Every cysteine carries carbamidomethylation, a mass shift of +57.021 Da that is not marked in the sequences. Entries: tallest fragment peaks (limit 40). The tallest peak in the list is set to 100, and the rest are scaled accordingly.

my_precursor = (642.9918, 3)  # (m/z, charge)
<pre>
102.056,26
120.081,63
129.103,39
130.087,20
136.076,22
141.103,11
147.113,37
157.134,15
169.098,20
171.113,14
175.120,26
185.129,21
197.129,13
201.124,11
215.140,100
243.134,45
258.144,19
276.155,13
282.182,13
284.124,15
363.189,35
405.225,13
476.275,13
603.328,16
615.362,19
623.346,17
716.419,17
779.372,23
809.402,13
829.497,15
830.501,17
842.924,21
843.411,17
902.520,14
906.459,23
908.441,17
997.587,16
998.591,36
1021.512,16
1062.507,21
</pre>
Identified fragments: {"immonium E": 102.056, "immonium F": 120.081, "y1-18": 129.103, "y1-17": 130.087, "immonium Y": 136.076, "y1": 147.113, "int LS": 201.124, "a2": 215.140, "b2": 243.134, "y2-18": 258.144, "y2": 276.155, "int PGE": 284.124, "y3": 363.189, "int FTR": 405.225, "y4": 476.275, "y5": 623.346, "y7": 809.402, "y14^2": 842.924, "y8": 906.459, "b8": 1021.512}
Proposed peptide: LEFTRPYNPGEFLSEK
Certainty: firm
Also possible: n/a
Molecular formula: C89H131N21O27
Monoisotopic mass: 1925.9523 Da
Matched intensity: 61%
Backbone bonds with an ion: 8 of 15
Source protein: Small ribosomal subunit protein mS35 (rsm24, Q1K5Z0)
Location: 55-70
Precursor neutral mass: 1925.954 Da
Order not fixed by the main ion series: L1-E2, F3-N8, G10-E11

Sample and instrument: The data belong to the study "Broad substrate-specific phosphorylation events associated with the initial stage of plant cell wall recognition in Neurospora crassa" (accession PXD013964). Organism(s): Neurospora crassa. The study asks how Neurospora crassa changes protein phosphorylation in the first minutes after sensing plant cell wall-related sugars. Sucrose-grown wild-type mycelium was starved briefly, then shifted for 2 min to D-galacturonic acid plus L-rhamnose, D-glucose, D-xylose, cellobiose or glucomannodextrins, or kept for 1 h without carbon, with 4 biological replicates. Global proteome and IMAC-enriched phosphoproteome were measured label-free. The proteins were cleaved with trypsin. The experiment used Q Exactive as its mass spectrometer.